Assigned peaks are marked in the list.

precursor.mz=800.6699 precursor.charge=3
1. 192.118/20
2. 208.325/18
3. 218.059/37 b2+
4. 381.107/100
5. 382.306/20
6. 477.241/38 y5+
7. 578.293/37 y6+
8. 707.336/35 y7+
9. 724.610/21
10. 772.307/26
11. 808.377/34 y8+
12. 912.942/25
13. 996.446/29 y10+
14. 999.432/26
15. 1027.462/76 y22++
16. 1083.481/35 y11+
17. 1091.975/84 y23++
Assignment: GC[Carbamidomethyl]EGGDSGRGPESASSTTETGSASR
Reliability: very likely, 90%
Modifications: carbamidomethylation on C2 | Error: -0.5 ppm | Backbone bonds with an ion: 8 of 24 | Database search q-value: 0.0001 | Protein match: Uncharacterized protein (TGGT1_225870, S7UXB1) | Organism: Toxoplasma gondii | Neutral mass: 2398.988 Da | Order not fixed by the main ion series: G1-C2, G4-A14, S16-T17, G21-R25

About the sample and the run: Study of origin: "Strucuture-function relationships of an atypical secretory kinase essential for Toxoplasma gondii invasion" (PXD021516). The sample under study is from Toxoplasma gondii GT1. The proteins had been digested by trypsin. Instrument: Q Exactive Plus.